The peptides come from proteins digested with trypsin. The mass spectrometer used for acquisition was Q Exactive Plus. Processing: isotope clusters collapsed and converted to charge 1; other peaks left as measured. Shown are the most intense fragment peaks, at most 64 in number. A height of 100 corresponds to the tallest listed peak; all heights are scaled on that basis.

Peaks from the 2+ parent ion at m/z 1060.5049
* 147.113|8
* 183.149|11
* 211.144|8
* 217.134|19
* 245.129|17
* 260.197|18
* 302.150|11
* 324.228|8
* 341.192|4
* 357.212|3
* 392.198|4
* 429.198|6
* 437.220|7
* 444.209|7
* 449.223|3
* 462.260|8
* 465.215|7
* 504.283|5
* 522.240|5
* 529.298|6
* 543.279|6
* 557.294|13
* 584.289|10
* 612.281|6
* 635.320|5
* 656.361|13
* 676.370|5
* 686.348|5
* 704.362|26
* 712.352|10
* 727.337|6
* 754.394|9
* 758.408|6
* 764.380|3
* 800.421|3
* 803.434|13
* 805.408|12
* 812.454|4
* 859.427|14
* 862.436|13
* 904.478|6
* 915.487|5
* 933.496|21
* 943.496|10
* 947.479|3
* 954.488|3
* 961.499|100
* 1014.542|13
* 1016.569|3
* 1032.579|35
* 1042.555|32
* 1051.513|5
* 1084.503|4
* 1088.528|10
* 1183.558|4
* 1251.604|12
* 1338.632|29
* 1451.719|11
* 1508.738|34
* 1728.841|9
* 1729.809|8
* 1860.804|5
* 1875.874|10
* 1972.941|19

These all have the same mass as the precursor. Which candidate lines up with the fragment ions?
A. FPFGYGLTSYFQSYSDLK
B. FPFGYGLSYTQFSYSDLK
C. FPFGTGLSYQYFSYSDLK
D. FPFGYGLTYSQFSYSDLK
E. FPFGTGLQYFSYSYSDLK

Choice B, FPFGYGLSYTQFSYSDLK.

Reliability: 0.99
Marked peaks: y1 at 147.11, y2 at 260.20, y4 at 462.26, y6 at 712.35, y7 at 859.43, y9 at 1088.53, y10 at 1251.60, y11 at 1338.63, y12 at 1451.72, y13 at 1508.74, y15 at 1728.84, y16 at 1875.87, y17 at 1972.94, b2 at 245.13, b3 at 392.20, b4 at 449.22, b5 at 612.28, b16 at 1860.80, y3-H2O at 357.21, b7-H2O at 764.38, a2 at 217.13, a5 at 584.29, precursor-H2O(2+) at 1051.51, internal PFG at 302.15, internal PFGY at 465.22, internal PFGYG at 522.24, internal PFGYGL at 635.32